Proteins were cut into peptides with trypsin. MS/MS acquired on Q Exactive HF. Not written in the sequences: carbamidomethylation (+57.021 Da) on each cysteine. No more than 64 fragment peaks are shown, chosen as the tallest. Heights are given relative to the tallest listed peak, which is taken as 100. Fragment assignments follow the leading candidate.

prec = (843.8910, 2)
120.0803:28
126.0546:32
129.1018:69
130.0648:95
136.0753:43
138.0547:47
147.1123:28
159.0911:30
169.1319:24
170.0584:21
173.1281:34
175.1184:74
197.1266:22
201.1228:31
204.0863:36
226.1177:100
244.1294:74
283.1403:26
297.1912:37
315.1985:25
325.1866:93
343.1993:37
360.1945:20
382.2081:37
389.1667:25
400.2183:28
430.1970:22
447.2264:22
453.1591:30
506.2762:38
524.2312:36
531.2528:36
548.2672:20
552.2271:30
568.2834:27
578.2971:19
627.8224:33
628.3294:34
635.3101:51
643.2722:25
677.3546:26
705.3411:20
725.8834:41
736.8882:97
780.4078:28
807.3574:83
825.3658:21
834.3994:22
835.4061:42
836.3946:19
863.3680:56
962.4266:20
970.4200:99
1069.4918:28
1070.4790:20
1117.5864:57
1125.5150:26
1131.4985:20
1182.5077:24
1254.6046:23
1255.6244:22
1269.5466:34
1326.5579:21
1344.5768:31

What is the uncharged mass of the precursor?
1685.767 Da, the result of (m/z minus 1.00728) times 2.

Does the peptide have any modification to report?
Reportable modification: yes; dioxidation on W6.

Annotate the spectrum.
136.0753: immonium Y | 159.0911: immonium W | 175.1184: y(1) | 226.1177: b(3)-H2O | 244.1294: b(3) | 325.1866: b(4)-H2O | 343.1993: b(4) | 360.1945: y(3) | 382.2081: b(5)-H2O | 400.2183: b(5) | 447.2264: y(4) | 531.2528: y(5)-NH3 | 635.3101: y(6) | 807.3574: y(8) | 970.4200: y(9) | 1069.4918: y(10) | 1269.5466: y(11)-H2O | 1326.5579: y(12)-H2O | 1344.5768: y(12)

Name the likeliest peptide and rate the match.
1. AATVGW[Dioxidation]VYGDSTSGQR | 90%